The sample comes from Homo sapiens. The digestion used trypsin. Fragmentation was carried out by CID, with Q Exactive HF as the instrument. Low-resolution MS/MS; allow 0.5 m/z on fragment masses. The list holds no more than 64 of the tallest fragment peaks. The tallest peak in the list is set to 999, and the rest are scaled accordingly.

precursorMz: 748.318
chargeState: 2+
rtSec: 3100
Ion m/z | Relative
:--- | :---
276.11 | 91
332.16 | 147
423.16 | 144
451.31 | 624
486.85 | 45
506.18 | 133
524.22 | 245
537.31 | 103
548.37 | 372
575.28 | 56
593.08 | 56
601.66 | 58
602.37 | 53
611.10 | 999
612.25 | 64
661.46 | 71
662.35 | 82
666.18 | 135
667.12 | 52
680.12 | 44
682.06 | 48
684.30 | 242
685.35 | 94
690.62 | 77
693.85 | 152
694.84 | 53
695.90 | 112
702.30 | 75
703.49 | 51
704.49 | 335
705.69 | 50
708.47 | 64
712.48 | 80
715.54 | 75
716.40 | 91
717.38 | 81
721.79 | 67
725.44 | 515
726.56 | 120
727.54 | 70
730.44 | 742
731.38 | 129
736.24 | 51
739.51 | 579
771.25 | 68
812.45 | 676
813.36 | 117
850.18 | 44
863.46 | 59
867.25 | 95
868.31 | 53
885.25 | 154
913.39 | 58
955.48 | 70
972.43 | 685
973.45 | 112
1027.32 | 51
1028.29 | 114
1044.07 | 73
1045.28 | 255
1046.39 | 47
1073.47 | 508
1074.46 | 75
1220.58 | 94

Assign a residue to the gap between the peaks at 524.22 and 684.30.
That is a gap of 160.08, so it matches cysteine (C) with carbamidomethylation (residue mass 160.03).

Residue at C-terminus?
Lysine (K).

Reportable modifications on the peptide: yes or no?
Yes, report carbamidomethylation on C2, carbamidomethylation on C5, carbamidomethylation on C8 and a TMTpro tag on K9.

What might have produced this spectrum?
DC[Carbamidomethyl]FTC[Carbamidomethyl]SNC[Carbamidomethyl]K[TMTpro] - 99%

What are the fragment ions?
b_2: 276.11
b_3: 423.16
y_1: 451.31
y_5 2+: 486.85
b_4-H2O: 506.18
b_4: 524.22
y_6 2+: 537.31
y_7 2+: 611.10
b_5-H2O: 666.18
b_5-H2O M+1: 667.12
b_5: 684.30
b_5 M+1: 685.35
y_3: 725.44
y_3 M+1: 726.56
p-H2O 2+: 739.51
b_6: 771.25
y_4: 812.45
y_4 M+1: 813.36
b_7-H2O: 867.25
b_7: 885.25
y_5-NH3: 955.48
y_5: 972.43
y_5 M+1: 973.45
b_8-H2O: 1027.32
b_8-NH3: 1028.29
b_8: 1045.28
b_8 M+1: 1046.39
y_6: 1073.47
y_6 M+1: 1074.46
y_7: 1220.58

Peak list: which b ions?
b2, b3, b4, b5, b6, b7 and b8.